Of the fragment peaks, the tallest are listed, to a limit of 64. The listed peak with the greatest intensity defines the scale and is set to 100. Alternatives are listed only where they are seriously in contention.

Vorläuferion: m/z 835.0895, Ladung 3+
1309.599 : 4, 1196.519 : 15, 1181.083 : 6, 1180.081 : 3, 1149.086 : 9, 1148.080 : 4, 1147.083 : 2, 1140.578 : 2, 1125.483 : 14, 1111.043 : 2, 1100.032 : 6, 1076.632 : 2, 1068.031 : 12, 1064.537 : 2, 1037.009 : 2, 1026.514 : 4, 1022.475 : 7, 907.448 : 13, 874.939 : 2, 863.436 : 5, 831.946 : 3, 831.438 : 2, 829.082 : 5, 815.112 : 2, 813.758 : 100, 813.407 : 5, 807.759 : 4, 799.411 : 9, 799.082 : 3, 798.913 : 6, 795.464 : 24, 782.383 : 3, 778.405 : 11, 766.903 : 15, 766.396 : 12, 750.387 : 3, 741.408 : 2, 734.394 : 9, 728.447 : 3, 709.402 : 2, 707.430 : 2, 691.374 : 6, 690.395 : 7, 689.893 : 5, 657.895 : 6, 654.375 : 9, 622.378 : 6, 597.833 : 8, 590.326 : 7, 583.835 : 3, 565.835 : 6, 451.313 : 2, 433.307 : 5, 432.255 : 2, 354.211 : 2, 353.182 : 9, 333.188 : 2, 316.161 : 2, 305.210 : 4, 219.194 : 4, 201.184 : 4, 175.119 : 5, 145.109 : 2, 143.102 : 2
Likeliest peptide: [iTRAQ8plex]-M[Oxidation]VRPGYGLLACDESTGTVGTR, 99%
Mods: an iTRAQ 8-plex tag on the N-terminus and oxidation on M1; Formula: C98[13C]7H175N30[15N]O35S2; Bond coverage: 13 of 20; Protein: fructose-bisphosphate aldolase (PTTT1_LOCUS32960, A0A8J9X6Q1); Location: 60-80
Peak identities:
175.119	y1
305.210	intact tag
316.161	y3-NH3
333.188	y3
354.211	b3++
432.255	y4
590.326	y6
597.833	b8++
654.375	b9++
689.893	b10++
690.395	b3-NH3
691.374	y7
778.405	y8
798.913	b12++
799.411	b12++ isotope
813.758	parent-CH4SO+++
829.082	parent-H2O+++
863.436	b13++
907.448	y9
1022.475	y10
1026.514	y20++
1125.483	y11
1196.519	y12
1309.599	y13

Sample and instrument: Sample origin: Phaeodactylum tricornutum. Recorded for this sample: material: cells. The peptides come from proteins digested with trypsin. Instrument: LTQ Orbitrap Velos.